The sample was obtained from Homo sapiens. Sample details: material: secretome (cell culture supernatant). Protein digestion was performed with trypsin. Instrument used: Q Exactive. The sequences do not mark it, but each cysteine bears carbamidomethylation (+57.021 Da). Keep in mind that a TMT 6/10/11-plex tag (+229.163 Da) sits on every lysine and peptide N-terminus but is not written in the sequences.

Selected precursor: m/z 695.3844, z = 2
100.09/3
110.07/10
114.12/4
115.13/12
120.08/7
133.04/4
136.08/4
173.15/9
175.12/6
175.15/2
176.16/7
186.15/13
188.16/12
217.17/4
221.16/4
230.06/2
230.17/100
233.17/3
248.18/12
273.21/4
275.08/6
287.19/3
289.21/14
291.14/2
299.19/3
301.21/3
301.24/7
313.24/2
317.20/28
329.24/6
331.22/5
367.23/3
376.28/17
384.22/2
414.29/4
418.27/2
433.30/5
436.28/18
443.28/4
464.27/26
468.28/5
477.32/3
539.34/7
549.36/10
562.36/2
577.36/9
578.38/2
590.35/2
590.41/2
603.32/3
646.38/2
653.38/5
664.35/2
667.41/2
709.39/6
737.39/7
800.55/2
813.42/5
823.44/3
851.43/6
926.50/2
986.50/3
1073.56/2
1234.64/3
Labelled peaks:
376.28  y1 +K
539.34  y2 +Y
653.38  y3 +N
813.42  y4 +C
926.50  y5 +I
1073.56  y6 +F
317.20  b1 +S
464.27  b2 +F
577.36  b3 +I
737.39  b4 +C
851.43  b5 +N
289.21  a1
436.28  a2
549.36  a3
709.39  a4
823.44  a5
120.08  immonium F
136.08  immonium Y
230.17  whole tag
Assignment: SFICNYK
Confidence: 0.99
Modified residues: only the fixed ones | Error: +1.0 ppm | Backbone bonds with an ion: 6 of 6 | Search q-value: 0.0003